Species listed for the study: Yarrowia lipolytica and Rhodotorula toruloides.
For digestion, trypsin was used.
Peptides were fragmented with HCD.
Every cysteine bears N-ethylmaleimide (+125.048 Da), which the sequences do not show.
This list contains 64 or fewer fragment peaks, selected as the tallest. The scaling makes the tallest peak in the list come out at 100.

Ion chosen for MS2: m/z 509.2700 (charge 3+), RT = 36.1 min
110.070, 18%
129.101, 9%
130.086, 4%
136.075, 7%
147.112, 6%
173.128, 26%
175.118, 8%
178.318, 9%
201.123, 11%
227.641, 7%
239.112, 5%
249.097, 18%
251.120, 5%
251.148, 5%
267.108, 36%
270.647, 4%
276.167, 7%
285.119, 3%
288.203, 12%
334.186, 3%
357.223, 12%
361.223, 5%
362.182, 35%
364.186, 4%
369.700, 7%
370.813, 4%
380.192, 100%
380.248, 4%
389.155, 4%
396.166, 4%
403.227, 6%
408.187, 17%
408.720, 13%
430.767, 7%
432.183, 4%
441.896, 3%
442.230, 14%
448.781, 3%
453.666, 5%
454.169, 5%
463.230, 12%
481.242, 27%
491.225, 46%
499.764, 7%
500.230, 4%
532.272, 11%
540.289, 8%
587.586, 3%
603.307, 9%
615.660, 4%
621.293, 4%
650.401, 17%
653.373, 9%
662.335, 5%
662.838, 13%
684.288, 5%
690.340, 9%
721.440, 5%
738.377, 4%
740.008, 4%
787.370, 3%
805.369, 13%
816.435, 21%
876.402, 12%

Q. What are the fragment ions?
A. 175.12 = y1 +R, 403.23 = y3 +VE, 532.27 = y4 +E, 603.31 = y5 +A, 690.34 = y6 +S, 805.37 = y7 +D, 876.40 = y8 +A, 357.22 = b3 +SRI, 227.64 = b4^2+ +P, 276.17 = b5^2+ +P, 650.40 = b6 +V, 721.44 = b7 +A, 361.22 = b7^2+

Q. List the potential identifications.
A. SRIPPVADSAEVER (0.99)

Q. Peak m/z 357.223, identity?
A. The signal at m/z 357.223 is annotated b3: the first 3 residues (SRI), charge 1+.